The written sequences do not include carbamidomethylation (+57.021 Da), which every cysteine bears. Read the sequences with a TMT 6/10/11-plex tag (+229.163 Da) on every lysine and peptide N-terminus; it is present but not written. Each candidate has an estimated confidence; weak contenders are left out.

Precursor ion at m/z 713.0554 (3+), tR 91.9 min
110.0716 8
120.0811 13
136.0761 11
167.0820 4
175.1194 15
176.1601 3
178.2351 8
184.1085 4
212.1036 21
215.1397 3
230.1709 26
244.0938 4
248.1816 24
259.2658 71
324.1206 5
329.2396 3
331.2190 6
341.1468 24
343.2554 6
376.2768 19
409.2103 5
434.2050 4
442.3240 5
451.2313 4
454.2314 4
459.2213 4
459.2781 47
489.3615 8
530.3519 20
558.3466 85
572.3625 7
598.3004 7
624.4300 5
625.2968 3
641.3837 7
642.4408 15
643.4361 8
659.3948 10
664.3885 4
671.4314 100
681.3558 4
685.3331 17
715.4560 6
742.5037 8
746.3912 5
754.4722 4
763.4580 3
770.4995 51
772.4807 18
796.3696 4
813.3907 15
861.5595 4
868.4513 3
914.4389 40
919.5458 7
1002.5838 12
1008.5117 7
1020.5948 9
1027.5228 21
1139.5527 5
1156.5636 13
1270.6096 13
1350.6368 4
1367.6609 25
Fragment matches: 175.1194 (y1 +R); 451.2313 (y3 +FE); 598.3004 (y4 +F); 685.3331 (y5 +S); 813.3907 (y6 +Q); 914.4389 (y7 +T); 1027.5228 (y8 +L); 1156.5636 (y9 +E); 1270.6096 (y10 +N); 1367.6609 (y11 +P); 331.2190 (b1 +T); 459.2781 (b2 +Q); 558.3466 (b3 +V); 671.4314 (b4 +L); 770.4995 (b5 +V); 434.2050 (y3-NH3); 796.3696 (y6-NH3); 1350.6368 (y11-NH3); 530.3519 (a3); 643.4361 (a4); 742.5037 (a5); 184.1085 (int(PN-CO)); 212.1036 (int(PN)); 215.1397 (int(LT)); 244.0938 (int(NE)); 341.1468 (int(PNE)); 454.2314 (int(PNEL)); 120.0811 (F immonium); 230.1709 (intact tag)
Matches: {"TQVLVPNELTQSFFER": "confident"}
Bonds covered: 14 of 15
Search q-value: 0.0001
Neutral mass: 2136.144 Da

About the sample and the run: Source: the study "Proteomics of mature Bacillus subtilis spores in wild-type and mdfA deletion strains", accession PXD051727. Taxonomy: Bacillus subtilis PY79. Digest: trypsin. Data acquired on Orbitrap Fusion.